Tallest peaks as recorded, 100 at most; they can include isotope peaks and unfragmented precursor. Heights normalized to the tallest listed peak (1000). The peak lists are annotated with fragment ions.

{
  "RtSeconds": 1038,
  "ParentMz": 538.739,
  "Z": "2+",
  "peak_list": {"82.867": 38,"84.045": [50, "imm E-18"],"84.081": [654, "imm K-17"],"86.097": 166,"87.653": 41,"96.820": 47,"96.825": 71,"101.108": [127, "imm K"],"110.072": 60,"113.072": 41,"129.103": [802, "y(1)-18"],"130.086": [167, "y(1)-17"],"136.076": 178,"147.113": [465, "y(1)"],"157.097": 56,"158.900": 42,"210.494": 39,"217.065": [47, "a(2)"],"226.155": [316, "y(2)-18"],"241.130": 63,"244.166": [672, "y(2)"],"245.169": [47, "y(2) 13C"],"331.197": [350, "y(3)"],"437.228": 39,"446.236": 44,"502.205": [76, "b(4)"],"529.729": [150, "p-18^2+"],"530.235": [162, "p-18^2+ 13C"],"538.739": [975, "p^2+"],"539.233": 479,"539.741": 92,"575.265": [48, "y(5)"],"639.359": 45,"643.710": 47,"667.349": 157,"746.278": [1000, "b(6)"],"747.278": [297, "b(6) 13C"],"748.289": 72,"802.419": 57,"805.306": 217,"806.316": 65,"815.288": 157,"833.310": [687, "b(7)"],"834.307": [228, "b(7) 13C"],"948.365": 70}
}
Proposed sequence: C(pyrocam)TTREDSPK, probability 70%

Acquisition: The sample analysed here came from Homo sapiens. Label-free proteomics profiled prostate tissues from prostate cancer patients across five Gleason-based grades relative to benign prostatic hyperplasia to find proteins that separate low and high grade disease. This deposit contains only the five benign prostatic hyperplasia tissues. Sample conditions: material: prostate tissue; clinical group: benign prostatic hyperplasia. Digestion protease: trypsin. Instrument: Q Exactive; fragmentation: HCD.